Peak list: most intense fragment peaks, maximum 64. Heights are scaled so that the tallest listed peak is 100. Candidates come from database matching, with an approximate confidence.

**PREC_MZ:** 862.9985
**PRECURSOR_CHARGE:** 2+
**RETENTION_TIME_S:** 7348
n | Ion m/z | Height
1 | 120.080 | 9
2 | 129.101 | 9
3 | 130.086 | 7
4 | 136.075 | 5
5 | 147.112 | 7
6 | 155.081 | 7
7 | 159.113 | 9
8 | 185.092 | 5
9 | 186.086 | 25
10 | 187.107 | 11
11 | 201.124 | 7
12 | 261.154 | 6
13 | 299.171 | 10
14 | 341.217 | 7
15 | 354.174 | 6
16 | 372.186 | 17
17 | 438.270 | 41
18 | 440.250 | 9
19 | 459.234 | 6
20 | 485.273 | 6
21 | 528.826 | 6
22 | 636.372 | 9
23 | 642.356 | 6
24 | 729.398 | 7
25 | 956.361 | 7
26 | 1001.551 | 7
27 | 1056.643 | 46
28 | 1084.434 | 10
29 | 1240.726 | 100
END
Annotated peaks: 147.112: y1 +K | 341.217: y3 +PP | 438.270: y4 +P | 636.372: y6 +PT | 1056.643: y10 | 528.826: y10++ | 1240.726: y12 +PS | 187.107: b2 +SV | 372.186: b4 +GQ | 485.273: b5 +L | 129.101: y1-H2O | 130.086: y1-NH3 | 354.174: b4-H2O | 159.113: a2 | 185.092: int PS | 186.086: int GQ | 299.171: int GQL
Peptide candidates:
1. SVGQLPSPPLLPTPPPK, probability 99%
Error: -2.8 ppm | Backbone bonds with an ion: 8 of 16 | Order taken from the database: S1-V2, G3-Q4, P6-S7, P8-L11, P12-T13

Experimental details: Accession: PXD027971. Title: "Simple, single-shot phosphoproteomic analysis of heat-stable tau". The study covers Macaca mulatta and Rattus norvegicus. Sample conditions: material: dorsolateral prefrontal cortex; time: 19.5 years of age; age group: aged, low tau phosphorylation; extract: heat-stable fraction, total lysate (unenriched). Proteins were proteolysed with trypsin. The measurements were made on Q Exactive.